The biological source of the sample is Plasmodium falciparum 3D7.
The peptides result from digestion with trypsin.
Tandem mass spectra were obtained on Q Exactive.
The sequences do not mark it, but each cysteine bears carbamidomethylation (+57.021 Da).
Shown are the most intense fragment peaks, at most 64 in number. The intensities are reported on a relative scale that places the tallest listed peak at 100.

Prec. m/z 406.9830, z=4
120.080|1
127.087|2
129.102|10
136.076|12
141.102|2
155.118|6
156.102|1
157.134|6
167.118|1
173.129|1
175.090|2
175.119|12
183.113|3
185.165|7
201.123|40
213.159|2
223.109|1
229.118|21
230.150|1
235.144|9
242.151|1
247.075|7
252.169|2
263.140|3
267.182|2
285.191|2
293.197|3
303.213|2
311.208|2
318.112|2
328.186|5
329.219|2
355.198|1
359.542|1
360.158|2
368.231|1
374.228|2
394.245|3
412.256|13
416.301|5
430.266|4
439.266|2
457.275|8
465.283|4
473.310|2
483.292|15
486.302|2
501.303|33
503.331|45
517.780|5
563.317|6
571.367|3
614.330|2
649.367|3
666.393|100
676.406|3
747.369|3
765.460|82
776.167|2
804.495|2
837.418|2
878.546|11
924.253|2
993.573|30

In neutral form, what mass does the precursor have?
That works out to 1623.903 Da: (m/z − 1.00728) × 4.

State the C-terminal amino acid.
It is arginine (R).

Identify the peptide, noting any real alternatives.
* KTVTAMDIVYSLKR, high

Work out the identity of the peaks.
666.393 -> y5 | 765.460 -> y6 | 503.331 -> y4 | 201.123 -> int(TV) | 501.303 -> b5 | 993.573 -> y8 | 229.118 -> int(DI) | 483.292 -> b5-18 | 412.256 -> b4-18 | 175.119 -> y1 | 136.076 -> Imm-Y | 878.546 -> y7 | 235.144 -> int(VY-28) | 185.165 -> int(IV-28) | 247.075 -> int(MD) | 328.186 -> int(DIV) | 416.301 -> y3 | 430.266 -> b4 | 649.367 -> y5-17 | 183.113 -> int(TV-18) | 263.140 -> int(VY) | 747.369 -> b7 | 473.310 -> a5 | 374.228 -> y6-18^2 | 213.159 -> int(IV) | 329.219 -> b3 | 486.302 -> y4-17 | 360.158 -> int(MDI) | 614.330 -> b6-18 | 303.213 -> y2 | 252.169 -> y4^2 | 318.112 -> int(AMD) | 311.208 -> b3-18 | 230.150 -> b2 | 173.129 -> int(TV-28) | 242.151 -> b5-18^2

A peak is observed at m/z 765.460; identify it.
Peak m/z 765.460 -> y6: the last 6 residues (VYSLKR), charge 1+.

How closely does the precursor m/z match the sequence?
By calculation the m/z is 406.9827, which means an error of +0.7 ppm.

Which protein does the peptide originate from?
Histone H4 (PF3D7_1105000, Q8IIV2), residues 80 to 93.